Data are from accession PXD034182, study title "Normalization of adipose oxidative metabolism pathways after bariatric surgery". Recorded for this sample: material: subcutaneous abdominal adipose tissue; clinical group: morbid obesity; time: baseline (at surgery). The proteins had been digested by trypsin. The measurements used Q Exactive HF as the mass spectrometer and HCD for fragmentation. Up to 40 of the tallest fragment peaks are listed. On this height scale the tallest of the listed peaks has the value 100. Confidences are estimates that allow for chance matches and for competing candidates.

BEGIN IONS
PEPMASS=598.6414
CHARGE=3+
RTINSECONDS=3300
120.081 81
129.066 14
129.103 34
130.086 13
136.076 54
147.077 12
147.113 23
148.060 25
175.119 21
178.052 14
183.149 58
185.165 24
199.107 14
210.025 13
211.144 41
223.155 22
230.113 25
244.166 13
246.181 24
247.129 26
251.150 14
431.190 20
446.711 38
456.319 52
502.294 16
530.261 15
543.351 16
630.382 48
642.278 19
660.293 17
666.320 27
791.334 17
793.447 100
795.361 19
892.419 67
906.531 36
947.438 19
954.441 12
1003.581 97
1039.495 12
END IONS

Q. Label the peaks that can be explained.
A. y1 +K at 147.113 | y2 +V at 246.181 | y4 +PI at 456.319 | y5 +S at 543.351 | y6 +S at 630.382 | y7 +Y at 793.447 | y8 +L at 906.531 | y9 +P at 1003.581 | y9++ at 502.294 | b5 at 431.190 | b7 +TQ at 660.293 | b8 +M at 791.334 | y1-H2O at 129.103 | y1-NH3 at 130.086 | b7-H2O at 642.278 | a2 at 147.077 | int. GA at 129.066 | int. PL-CO at 183.149 | int. PL at 211.144 | int. TQ at 230.113 | immonium Y at 136.076

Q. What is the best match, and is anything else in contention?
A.
* SSQGATQMPLYSSPIVK [99%]

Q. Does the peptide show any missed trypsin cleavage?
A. Zero.

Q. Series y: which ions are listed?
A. y1, y2, y4, y5, y6, y7, y8 and y9.

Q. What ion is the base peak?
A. m/z 793.447 corresponds to y7, i.e. the last 7 residues (YSSPIVK), charge 1+.

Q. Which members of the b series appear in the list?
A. b5, b7 and b8.